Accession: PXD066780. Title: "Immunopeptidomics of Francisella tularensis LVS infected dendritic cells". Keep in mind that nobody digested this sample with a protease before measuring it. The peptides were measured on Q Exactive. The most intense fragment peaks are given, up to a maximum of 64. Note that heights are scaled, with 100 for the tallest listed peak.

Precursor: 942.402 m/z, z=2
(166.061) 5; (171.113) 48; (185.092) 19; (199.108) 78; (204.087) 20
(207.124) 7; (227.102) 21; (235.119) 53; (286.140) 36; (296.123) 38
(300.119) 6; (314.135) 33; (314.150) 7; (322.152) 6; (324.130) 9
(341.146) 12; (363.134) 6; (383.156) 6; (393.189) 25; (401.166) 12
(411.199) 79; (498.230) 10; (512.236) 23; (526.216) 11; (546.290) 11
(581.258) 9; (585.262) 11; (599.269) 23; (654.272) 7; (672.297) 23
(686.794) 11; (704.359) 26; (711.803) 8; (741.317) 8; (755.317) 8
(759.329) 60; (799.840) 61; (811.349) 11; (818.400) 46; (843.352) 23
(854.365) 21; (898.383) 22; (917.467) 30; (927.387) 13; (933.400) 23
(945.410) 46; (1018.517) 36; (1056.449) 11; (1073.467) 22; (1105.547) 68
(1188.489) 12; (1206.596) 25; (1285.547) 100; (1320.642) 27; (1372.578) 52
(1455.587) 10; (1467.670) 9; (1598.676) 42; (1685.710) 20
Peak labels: 1285.547 [y12], 411.199 [y4], 199.108 [b2], 799.840 [y15^2], 759.329 [y8], 235.119 [int(PH)], 1372.578 [y13], 171.113 [a2], 945.410 [y9], 1598.676 [y15], 296.123 [int(SPE-H2O)], 286.140 [b3], 314.135 [int(SPE)], 393.189 [y4-H2O], 512.236 [b5], 672.297 [y7], 843.352 [y16^2], 933.400 [precursor-H2O^2], 599.269 [b6], 1073.467 [y10], 227.102 [int(PE)], 854.365 [b16^2], 1685.710 [y16], 185.092 [int(PS)], 401.166 [int(SPES)], 341.146 [int(PDQ)], 1188.489 [y11], 585.262 [y6], 811.349 [b8], 686.794 [y13^2], 526.216 [int(PESPD)], 1056.449 [y10-NH3], 498.230 [y5], 581.258 [b6-H2O], 741.317 [y8-H2O], 207.124 [int(PH-CO)], 654.272 [int(PESPDQ)], 314.150 [y3], 300.119 [int(SPD)], 322.152 [int(SPH)]
Rank 1: TPSPESPDQWSSSSPHSA
How sure: 90%
Molecular formula: C79H114N22O32; Monoisotopic mass: 1882.7969 Da; Organism: Mus musculus; Order not fixed by the main ion series: T1-P2, P4-E5, S17-A18